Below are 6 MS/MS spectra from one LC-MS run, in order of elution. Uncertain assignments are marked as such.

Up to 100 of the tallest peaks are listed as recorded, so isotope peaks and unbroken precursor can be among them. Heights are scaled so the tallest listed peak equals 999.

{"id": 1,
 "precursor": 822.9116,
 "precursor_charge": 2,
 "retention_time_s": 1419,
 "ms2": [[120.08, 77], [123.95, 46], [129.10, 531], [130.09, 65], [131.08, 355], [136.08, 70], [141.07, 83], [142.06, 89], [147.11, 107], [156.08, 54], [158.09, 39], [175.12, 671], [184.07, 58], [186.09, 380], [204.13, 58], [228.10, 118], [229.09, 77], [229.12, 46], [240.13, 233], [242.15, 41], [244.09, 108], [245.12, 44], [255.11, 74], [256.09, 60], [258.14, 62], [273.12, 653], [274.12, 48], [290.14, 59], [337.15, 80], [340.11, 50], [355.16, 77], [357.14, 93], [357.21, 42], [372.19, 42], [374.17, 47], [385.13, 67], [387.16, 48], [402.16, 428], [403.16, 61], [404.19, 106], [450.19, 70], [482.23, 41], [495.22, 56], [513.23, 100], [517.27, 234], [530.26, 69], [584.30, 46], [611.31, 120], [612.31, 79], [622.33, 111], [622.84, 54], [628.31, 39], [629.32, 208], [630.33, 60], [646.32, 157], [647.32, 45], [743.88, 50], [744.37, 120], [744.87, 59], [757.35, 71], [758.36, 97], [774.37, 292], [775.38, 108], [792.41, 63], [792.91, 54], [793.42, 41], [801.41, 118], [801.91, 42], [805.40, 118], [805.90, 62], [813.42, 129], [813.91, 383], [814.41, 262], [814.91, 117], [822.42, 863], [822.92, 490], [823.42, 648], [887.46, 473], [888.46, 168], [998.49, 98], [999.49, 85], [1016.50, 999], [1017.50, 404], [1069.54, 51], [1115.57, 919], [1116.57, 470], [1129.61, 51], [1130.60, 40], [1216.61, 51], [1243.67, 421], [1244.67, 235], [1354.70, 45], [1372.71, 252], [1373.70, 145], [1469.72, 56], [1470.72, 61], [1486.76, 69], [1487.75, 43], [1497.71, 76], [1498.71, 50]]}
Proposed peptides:
* [+57.0215]-TNEKVELQELNDR (0.85)
Calculated monoisotopic mass: 1643.8115 Da
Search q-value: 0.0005
Residues the ladder does not order: none
Peaks accounted for: 131.08 -> a1, 158.09 -> y1-NH3, 175.12 -> y1, 229.12 -> internal VE, 240.13 -> internal EK-H2O, 242.15 -> internal LQ, 244.09 -> internal NE, 245.12 -> a2, 255.11 -> b2-H2O, 256.09 -> b2-NH3, 258.14 -> internal EK, 273.12 -> b2, 274.12 -> b2 13C, 290.14 -> y2, 357.21 -> internal EKV, 372.19 -> internal NEK, 374.17 -> a3, 385.13 -> b3-NH3, 387.16 -> y3-NH3, 402.16 -> b3, 403.16 -> b3 13C, 404.19 -> y3, 513.23 -> b4-NH3, 517.27 -> y4, 530.26 -> b4, 611.31 -> b5-H2O, 612.31 -> b5-NH3, 622.33 -> y10++, 622.84 -> y10++ 13C, 628.31 -> y5-H2O, 629.32 -> b5, 630.33 -> b5 13C, 646.32 -> y5, 647.32 -> y5 13C, 743.88 -> y12++, 757.35 -> y6-NH3, 758.36 -> b6, 774.37 -> y6, 775.38 -> y6 13C, 813.91 -> parent-H2O++, 814.41 -> parent-H2O++ 13C, 814.91 -> parent-H2O++ 13C2, 887.46 -> y7, 888.46 -> y7 13C, 998.49 -> y8-H2O, 999.49 -> y8-H2O 13C, 1016.50 -> y8, 1017.50 -> y8 13C, 1115.57 -> y9, 1116.57 -> y9 13C, 1243.67 -> y10, 1244.67 -> y10 13C, 1354.70 -> y11-H2O, 1372.71 -> y11, 1373.70 -> y11 13C, 1469.72 -> y12-NH3, 1470.72 -> b12, 1486.76 -> y12

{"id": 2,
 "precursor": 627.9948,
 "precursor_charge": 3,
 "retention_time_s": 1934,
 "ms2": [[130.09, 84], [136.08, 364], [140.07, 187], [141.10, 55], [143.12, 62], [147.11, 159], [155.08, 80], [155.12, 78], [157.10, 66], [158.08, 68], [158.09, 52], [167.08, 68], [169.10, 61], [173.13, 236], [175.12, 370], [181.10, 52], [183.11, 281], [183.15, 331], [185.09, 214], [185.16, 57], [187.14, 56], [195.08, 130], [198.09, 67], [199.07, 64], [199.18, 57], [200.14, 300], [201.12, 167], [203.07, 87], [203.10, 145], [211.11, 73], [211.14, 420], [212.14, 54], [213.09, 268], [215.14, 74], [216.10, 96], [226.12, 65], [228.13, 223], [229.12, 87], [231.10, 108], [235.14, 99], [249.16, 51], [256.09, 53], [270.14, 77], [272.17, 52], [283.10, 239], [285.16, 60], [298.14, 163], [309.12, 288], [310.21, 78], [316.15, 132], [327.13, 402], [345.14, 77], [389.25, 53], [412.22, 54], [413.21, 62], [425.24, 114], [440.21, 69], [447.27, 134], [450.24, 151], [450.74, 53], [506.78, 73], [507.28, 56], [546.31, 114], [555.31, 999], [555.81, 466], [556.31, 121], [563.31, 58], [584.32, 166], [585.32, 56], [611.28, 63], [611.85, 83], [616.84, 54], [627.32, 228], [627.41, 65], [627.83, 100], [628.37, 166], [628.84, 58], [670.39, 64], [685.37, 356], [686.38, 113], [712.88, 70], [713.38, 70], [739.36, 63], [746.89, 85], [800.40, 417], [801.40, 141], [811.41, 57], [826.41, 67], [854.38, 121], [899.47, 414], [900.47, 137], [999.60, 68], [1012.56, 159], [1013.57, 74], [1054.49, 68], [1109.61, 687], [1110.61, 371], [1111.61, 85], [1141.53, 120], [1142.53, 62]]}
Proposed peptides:
* ETNLDSLPLVDTHSK[+57.0215]R (0.70)
Peaks accounted for: 158.09 -> y1-NH3, 173.13 -> internal SL-CO, 175.12 -> y1, 183.11 -> internal SL-H2O, 183.15 -> internal LP-CO, 198.09 -> internal TN-H2O, 200.14 -> internal NL-CO, 201.12 -> internal SL, 203.07 -> internal DS, 203.10 -> a2, 211.14 -> internal LP, 213.09 -> b2-H2O, 216.10 -> internal TN, 228.13 -> internal NL, 229.12 -> internal LD, 231.10 -> b2, 298.14 -> internal LDS-H2O, 310.21 -> internal PLV, 316.15 -> internal LDS, 327.13 -> b3-H2O, 345.14 -> b3, 413.21 -> internal DSLP, 425.24 -> internal PLVD, 440.21 -> b4-H2O, 447.27 -> y3, 450.24 -> y7++, 450.74 -> y7++ 13C, 506.78 -> y8++, 507.28 -> y8++ 13C, 546.31 -> y9-H2O++, 555.31 -> y9++, 555.81 -> y9++ 13C, 556.31 -> y9++ 13C2, 584.32 -> y4, 585.32 -> y4 13C, 611.85 -> y10++, 685.37 -> y5, 686.38 -> y5 13C, 712.88 -> y12++, 713.38 -> y12++ 13C, 800.40 -> y6, 801.40 -> y6 13C, 899.47 -> y7, 900.47 -> y7 13C, 1012.56 -> y8, 1109.61 -> y9, 1110.61 -> y9 13C, 1111.61 -> y9 13C2

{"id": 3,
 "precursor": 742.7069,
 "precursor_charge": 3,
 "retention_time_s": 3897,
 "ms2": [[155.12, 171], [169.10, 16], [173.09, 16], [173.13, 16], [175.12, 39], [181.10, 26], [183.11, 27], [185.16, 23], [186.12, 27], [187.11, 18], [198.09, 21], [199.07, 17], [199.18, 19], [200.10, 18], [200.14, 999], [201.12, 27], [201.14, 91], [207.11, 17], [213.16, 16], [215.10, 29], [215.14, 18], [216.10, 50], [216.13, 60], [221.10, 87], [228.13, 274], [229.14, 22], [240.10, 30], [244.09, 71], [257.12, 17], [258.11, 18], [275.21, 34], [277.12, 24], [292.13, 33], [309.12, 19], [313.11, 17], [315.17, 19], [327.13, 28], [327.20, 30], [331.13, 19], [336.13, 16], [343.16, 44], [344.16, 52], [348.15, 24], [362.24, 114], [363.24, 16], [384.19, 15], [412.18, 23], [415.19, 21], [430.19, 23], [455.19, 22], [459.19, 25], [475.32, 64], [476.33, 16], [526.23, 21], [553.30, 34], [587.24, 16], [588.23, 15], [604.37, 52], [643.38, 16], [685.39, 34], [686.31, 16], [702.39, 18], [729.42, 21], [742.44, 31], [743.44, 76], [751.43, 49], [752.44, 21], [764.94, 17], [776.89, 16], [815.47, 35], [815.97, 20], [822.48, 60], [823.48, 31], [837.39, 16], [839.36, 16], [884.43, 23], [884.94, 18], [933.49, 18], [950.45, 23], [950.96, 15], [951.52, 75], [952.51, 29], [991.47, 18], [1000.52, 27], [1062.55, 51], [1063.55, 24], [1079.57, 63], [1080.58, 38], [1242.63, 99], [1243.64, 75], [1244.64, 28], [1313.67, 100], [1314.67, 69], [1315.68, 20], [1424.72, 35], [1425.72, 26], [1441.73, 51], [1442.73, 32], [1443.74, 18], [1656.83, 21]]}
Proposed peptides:
* [+57.0215]-GIVDQSQQAYQEAFEISKK (0.70)
Peaks accounted for: 173.13 -> internal IS-CO, 183.11 -> internal IS-H2O, 185.16 -> internal IV-CO, 187.11 -> internal VD-CO, 198.09 -> internal QS-H2O, 200.10 -> internal QA, 200.14 -> a2, 201.12 -> internal IS, 201.14 -> a2 13C, 213.16 -> internal IV, 215.10 -> internal VD, 216.10 -> internal QS, 216.13 -> internal SK, 228.13 -> b2, 229.14 -> b2 13C, 240.10 -> internal QE-H2O, 244.09 -> internal DQ, 257.12 -> internal QQ, 258.11 -> internal QE, 275.21 -> y2, 277.12 -> internal FE, 292.13 -> internal YQ, 313.11 -> internal DQS-H2O, 327.20 -> b3, 331.13 -> internal DQS, 343.16 -> internal VDQ, 344.16 -> internal QSQ, 348.15 -> internal EAF, 362.24 -> y3, 363.24 -> y3 13C, 415.19 -> internal SQQA, 430.19 -> internal VDQS, 459.19 -> internal DQSQ, 475.32 -> y4, 476.33 -> y4 13C, 604.37 -> y5, 751.43 -> y6, 752.44 -> y6 13C, 776.89 -> y13-NH3++, 822.48 -> y7, 823.48 -> y7 13C, 884.43 -> y15-NH3++, 884.94 -> y15-NH3++ 13C, 950.45 -> y16++, 950.96 -> y16++ 13C, 951.52 -> y8, 952.51 -> y8 13C, 991.47 -> y17-NH3++, 1062.55 -> y9-NH3, 1063.55 -> y9-NH3 13C, 1079.57 -> y9, 1080.58 -> y9 13C, 1242.63 -> y10, 1243.64 -> y10 13C, 1244.64 -> y10 13C2, 1313.67 -> y11, 1314.67 -> y11 13C, 1315.68 -> y11 13C2, 1441.73 -> y12, 1442.73 -> y12 13C, 1443.74 -> y12 13C2, 1656.83 -> y14

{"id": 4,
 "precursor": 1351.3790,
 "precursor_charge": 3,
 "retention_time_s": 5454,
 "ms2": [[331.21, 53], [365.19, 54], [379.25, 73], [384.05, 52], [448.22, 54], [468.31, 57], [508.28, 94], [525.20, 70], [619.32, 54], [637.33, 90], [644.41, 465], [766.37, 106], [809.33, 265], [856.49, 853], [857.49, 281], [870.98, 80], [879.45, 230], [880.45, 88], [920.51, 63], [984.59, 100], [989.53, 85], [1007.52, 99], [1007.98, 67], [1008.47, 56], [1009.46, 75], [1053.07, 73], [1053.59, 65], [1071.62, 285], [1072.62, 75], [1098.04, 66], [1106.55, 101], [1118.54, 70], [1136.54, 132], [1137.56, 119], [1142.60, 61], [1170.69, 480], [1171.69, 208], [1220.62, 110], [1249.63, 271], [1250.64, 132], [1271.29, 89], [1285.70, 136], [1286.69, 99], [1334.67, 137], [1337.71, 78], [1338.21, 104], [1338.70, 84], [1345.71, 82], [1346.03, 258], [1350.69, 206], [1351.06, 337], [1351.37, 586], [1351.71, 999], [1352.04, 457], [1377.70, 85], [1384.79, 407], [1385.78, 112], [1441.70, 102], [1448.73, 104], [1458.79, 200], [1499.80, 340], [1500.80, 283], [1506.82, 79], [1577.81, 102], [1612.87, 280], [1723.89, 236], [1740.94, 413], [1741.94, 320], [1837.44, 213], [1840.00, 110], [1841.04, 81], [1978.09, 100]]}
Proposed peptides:
* KLHEEEIQELQAQIQEQHVQIDVDVSKPDLTAALR at M+1 (0.80)
* KLHEEEIQELQAQIQ[+0.9840]EQHVQIDVDVSKPDLTAALR (0.05)
Peaks accounted for, assuming the first: 365.19 -> internal QHV, 379.25 -> b3, 508.28 -> b4, 525.20 -> internal HEEE, 619.32 -> b5-H2O, 637.33 -> b5, 644.41 -> y6, 766.37 -> b6, 856.49 -> y8, 857.49 -> y8 13C, 870.98 -> y16++, 879.45 -> b7, 880.45 -> b7 13C, 920.51 -> y17++, 984.59 -> y9, 1007.52 -> b8, 1053.07 -> y19++, 1053.59 -> y10-H2O, 1071.62 -> y10, 1072.62 -> y10 13C, 1098.04 -> b18-NH3++, 1106.55 -> b18++, 1118.54 -> b9-H2O, 1136.54 -> b9, 1170.69 -> y11, 1171.69 -> y11 13C, 1249.63 -> b10, 1250.64 -> b10 13C, 1285.70 -> y12, 1286.69 -> y12 13C, 1337.71 -> y24++, 1338.21 -> y24++ 13C, 1377.70 -> b11, 1384.79 -> y13, 1385.78 -> y13 13C, 1448.73 -> b12, 1499.80 -> y14, 1500.80 -> y14 13C, 1577.81 -> y28-H2O++, 1612.87 -> y15, 1723.89 -> y16-NH3, 1740.94 -> y16, 1741.94 -> y16 13C, 1840.00 -> y17

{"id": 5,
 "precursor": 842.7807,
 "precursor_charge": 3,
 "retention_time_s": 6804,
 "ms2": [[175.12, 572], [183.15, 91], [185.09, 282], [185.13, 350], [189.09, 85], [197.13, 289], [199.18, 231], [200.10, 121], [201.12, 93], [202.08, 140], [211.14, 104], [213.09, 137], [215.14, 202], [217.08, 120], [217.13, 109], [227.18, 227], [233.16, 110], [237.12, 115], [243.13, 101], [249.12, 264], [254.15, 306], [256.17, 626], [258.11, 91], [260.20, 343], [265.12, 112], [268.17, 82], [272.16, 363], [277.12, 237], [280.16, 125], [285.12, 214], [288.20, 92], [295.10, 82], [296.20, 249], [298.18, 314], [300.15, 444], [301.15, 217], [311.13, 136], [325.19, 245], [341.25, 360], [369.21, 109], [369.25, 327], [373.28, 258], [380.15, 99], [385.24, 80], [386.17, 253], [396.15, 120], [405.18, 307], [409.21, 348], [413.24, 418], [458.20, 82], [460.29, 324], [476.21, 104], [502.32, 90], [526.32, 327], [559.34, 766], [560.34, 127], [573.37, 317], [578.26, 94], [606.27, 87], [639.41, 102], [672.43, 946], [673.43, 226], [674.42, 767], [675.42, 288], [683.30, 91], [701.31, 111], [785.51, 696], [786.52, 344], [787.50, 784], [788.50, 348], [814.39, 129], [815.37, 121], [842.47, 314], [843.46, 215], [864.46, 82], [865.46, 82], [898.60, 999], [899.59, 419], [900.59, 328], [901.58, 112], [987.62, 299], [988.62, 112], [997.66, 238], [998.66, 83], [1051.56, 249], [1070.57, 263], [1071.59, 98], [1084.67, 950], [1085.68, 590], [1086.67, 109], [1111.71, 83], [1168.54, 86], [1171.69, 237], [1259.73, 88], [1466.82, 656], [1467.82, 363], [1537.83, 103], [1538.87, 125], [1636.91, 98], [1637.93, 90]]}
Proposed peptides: unidentified

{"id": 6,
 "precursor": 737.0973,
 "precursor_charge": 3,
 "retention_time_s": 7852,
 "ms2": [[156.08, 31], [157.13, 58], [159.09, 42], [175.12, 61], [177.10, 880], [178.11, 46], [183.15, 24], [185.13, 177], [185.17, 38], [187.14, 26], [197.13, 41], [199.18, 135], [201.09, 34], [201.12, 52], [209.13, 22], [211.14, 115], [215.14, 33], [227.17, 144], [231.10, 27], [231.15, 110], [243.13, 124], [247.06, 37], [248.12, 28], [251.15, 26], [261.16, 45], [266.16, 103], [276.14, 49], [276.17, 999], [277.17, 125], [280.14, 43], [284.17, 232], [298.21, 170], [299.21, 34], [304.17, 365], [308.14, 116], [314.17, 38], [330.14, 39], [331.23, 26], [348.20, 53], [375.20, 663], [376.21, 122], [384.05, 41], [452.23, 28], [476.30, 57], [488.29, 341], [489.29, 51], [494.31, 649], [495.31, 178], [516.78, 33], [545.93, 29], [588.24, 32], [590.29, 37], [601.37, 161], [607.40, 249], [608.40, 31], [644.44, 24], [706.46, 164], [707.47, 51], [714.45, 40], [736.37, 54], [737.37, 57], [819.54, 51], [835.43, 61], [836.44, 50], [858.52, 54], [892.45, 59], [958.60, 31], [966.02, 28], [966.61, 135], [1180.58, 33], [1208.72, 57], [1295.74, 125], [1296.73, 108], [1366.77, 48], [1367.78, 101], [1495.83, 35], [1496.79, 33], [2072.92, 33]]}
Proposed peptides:
* [+57.0215]-FVAIIIEASGGGAFLVLPLHK (0.75)
Peaks accounted for: 157.13 -> internal AI-CO, 177.10 -> a1, 178.11 -> a1 13C, 183.15 -> internal LP-CO, 185.13 -> internal AI, 199.18 -> internal II-CO, 201.09 -> internal EA, 211.14 -> internal LP, 215.14 -> internal IE-CO, 227.17 -> internal II, 243.13 -> internal IE, 261.16 -> internal FL, 266.16 -> y2-H2O, 276.17 -> a2, 277.17 -> a2 13C, 284.17 -> y2, 298.21 -> internal AII, 299.21 -> internal AII 13C, 304.17 -> b2, 314.17 -> internal IEA, 348.20 -> internal PLH, 375.20 -> b3, 376.21 -> b3 13C, 476.30 -> y4-H2O, 488.29 -> b4, 489.29 -> b4 13C, 494.31 -> y4, 495.31 -> y4 13C, 601.37 -> b5, 607.40 -> y5, 608.40 -> y5 13C, 706.46 -> y6, 707.47 -> y6 13C, 714.45 -> b6, 819.54 -> y7, 966.61 -> y8, 1208.72 -> y12, 1295.74 -> y13, 1366.77 -> y14, 1495.83 -> y15

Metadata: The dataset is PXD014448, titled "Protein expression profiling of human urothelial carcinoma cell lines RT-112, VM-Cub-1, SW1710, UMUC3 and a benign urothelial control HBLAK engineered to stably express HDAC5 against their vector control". Species sampled: Homo sapiens. Sample conditions: strain: SW1710; material: cultured cells; genotype: HDAC5 overexpression (lentiviral); health: urothelial carcinoma; medium: DMEM GlutaMAX with 10% fetal calf serum. Digest: trypsin. Spectra from Q Exactive, fragmentation method HCD.